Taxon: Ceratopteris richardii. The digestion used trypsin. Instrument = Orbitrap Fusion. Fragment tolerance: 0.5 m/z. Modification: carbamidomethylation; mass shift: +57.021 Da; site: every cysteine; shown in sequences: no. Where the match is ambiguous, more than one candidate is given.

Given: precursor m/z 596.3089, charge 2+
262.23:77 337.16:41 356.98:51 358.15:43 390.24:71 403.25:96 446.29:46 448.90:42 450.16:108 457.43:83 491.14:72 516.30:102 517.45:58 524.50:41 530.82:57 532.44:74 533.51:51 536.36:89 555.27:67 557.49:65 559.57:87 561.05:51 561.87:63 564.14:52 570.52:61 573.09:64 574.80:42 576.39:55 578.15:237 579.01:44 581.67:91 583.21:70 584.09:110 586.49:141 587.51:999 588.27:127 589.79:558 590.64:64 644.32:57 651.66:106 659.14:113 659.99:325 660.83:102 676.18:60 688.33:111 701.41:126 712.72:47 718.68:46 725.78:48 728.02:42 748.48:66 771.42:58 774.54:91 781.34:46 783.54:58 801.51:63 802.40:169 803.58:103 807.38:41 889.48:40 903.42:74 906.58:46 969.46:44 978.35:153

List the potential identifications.
1. GANFTNAILDR - firm, 99%

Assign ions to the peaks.
390.24 b(4)
403.25 y(3)
491.14 b(5)
516.30 y(4)
701.41 y(6)
771.42 b(8)-H2O
802.40 y(7)
803.58 y(7)+i

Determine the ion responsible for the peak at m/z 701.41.
m/z 701.41 is labelled y(6), which refers to the last 6 residues (NAILDR), charge 1+.

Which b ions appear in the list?
b4 and b5.

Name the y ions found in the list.
y3, y4, y6 and y7.